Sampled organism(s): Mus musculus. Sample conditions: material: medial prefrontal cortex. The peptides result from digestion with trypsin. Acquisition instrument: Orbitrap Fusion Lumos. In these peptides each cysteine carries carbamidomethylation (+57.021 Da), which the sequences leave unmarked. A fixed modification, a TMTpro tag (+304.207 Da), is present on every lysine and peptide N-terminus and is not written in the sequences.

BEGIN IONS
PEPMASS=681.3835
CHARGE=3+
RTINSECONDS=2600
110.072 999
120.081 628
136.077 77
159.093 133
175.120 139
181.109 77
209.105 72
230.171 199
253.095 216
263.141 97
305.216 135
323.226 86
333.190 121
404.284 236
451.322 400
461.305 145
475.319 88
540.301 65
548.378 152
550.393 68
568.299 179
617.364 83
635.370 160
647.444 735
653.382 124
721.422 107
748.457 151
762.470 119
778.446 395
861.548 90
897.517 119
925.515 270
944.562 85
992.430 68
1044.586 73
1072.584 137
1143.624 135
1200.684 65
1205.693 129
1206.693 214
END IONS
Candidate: VGPYGFFAHDPVK [99%]
Mods: only the fixed ones
Molecular formula: C86[13C]14H146N18[15N]4O23
Calculated mass: 2041.1282 Da
Precursor error: +0.2 ppm
Precursor neutral mass: 2041.129 Da
Residues whose order the peaks leave open: P3-Y4
What each peak is: y1 (451.322); y2 (550.393); y3 (647.444); y4 (762.470); b1 (404.284); b2 (461.305); b4 (721.422); b5 (778.446); b6 (925.515); b7 (1072.584); b8 (1143.624); a6 (897.517); a7 (1044.586); internal-AH-CO (181.109); internal-AH (209.105); internal-HD (253.095); immonium H (110.072); immonium F (120.081); immonium Y (136.077); cleaved tag (305.216)